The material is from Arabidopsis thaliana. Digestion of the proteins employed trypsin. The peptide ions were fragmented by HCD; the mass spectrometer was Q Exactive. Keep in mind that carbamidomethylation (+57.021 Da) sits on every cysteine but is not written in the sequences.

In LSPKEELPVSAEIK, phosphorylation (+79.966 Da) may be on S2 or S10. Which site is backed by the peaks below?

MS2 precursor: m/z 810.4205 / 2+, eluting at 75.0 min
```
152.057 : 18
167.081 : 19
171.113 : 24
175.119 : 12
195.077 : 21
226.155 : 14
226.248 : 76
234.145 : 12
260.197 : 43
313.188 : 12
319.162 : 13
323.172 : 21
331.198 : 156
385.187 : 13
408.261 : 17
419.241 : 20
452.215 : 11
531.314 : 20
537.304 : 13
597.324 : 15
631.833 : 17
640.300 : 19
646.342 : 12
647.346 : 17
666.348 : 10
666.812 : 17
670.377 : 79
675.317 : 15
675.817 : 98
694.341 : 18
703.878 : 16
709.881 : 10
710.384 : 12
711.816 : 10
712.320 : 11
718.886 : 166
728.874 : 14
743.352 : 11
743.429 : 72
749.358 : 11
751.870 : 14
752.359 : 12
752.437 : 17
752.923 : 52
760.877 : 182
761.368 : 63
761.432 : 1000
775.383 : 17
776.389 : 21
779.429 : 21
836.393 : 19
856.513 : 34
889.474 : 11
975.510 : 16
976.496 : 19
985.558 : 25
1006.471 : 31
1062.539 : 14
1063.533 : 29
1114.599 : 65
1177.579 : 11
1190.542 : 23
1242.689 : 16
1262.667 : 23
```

y_12(2+) at 670.377, y_7 at 743.429 and y_10 at 1114.599 can be explained by S2 but not by S10. The peptide is LS(ph)PKEELPVSAEIK, with the modification on S2.

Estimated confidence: 99%
Fragment matches:
mz,ion
761.432,prec-H3PO4(2+)
670.377,y_12(2+)
743.429,y_7
1114.599,y_10
260.197,y_2
856.513,y_8
985.558,y_9
1262.667,b_12-H3PO4
779.429,b_7-H3PO4
631.833,b_12-H3PO4(2+)
408.261,b_4-H3PO4
1242.689,y_11
597.324,int PKEEL
226.155,int PK
537.304,b_5-H3PO4
666.348,b_6-H3PO4